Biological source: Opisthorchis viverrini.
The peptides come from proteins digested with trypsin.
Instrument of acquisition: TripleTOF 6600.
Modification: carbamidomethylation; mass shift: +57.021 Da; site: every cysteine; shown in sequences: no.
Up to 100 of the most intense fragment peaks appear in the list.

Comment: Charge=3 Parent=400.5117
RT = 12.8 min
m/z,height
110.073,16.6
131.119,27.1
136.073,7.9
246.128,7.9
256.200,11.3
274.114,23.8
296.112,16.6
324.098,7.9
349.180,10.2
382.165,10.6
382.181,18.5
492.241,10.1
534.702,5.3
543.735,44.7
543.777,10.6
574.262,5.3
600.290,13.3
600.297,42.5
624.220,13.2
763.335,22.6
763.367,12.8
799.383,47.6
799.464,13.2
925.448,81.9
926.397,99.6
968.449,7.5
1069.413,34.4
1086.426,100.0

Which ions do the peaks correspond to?
110.073 -> imm(H), 136.073 -> imm(Y), 246.128 -> a2, 274.114 -> b2, 324.098 -> internal CY, 349.180 -> y3, 382.181 -> y6^2, 534.702 -> y8-H2O^2, 543.735 -> y8^2, 600.290 -> y5, 624.220 -> internal CYYH, 763.335 -> y6, 926.397 -> y7, 1069.413 -> y8-NH3, 1086.426 -> y8

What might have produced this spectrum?
LCYYHNSSR
Confidence in the match: 0.99

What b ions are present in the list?
b2.

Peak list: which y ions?
y3, y5, y6, y7 and y8.

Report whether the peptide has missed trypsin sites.
Count: 0.

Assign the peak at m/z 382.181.
m/z 382.181 is identified as y6^2, representing the last 6 residues (YHNSSR), charge 2+.